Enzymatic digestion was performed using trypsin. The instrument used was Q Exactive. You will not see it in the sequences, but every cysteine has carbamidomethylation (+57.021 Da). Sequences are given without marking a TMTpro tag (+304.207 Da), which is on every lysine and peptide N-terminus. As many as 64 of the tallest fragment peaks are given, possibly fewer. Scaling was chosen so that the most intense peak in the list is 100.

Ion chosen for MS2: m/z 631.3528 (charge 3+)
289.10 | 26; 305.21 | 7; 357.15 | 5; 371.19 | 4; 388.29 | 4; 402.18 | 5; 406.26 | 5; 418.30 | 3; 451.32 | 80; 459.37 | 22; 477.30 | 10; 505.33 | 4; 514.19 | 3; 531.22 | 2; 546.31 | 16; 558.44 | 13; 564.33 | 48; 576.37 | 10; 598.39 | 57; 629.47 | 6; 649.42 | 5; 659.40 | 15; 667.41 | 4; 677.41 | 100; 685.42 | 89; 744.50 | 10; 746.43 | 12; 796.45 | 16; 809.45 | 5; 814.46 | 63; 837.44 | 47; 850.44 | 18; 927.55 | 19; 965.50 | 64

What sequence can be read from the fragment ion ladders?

For the precursor at m/z 631.3528 in charge state 3+, the neutral mass is 1891.037 Da.

y ladder, starting at 19.018 for water plus a proton, read from the C-terminus:
y1 451.32: +432.30 = K(+304.21)
y2 598.39: +147.07 = F
y3 685.42: +87.03 = S
y4 814.46: +129.04 = E
y5 927.55: +113.09 = L/I
Remaining mass between the last y ion and MH+: 964.49 = a stretch that the mass alone does not identify

b fragments, read from the N-terminus, starting with one proton (1.007):
b1 406.26: +405.25 = T with the terminal +304.21
b2 477.30: +71.04 = A
b3 564.33: +87.03 = S
b4 677.41: +113.08 = L/I
b5 837.44: +160.03 = C(+57.02)
b6 965.50: +128.06 = Q

The peptide matched here is TASLCQLESFK; its mass is calculated as 1891.037 Da. Caveat: nothing in these steps tells L from I.

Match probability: 0.99
Assignments:
289.10,internal-CQ
305.21,intact tag
371.19,internal-QLE
402.18,internal-LCQ
406.26,b1+
451.32,y1+
477.30,b2+
531.22,internal-CQLE
564.33,b3+
598.39,y2+
649.42,a4+
659.40,b4-H2O+
667.41,y3-H2O+
677.41,b4+
685.42,y3+
796.45,y4-H2O+
809.45,a5+
814.46,y4+
837.44,b5+
927.55,y5+
965.50,b6+